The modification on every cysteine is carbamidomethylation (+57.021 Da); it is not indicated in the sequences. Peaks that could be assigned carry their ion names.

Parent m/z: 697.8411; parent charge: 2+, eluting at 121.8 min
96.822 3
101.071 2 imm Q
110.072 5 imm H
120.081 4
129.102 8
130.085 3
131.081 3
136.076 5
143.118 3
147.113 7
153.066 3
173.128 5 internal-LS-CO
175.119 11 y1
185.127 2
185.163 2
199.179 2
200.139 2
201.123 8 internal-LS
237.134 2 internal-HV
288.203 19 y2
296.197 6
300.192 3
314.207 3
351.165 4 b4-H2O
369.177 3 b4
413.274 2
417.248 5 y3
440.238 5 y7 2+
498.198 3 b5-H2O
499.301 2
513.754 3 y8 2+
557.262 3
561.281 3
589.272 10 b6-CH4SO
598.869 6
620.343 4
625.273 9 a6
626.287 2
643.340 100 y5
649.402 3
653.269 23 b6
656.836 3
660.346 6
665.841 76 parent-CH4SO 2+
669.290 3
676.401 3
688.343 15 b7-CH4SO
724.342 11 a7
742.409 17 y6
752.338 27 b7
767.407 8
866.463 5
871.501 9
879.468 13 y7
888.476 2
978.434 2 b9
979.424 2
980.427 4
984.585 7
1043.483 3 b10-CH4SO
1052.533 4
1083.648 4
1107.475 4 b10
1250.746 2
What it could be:
#1 [-17.0265]-QGLSM[+15.9949]HVPEELR (confidence 99%)
Mods: cyclisation to pyroglutamate on the N-terminus and oxidation on M5
Molecular formula: C59H95N17O20S
Precursor error: +1.2 ppm
Cleavages seen: 7 of 11
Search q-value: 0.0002
Precursor neutral mass: 1393.668 Da

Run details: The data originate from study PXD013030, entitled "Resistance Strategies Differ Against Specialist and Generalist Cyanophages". The proteins had been digested by trypsin. The measurements used Q Exactive as the mass spectrometer and HCD for fragmentation.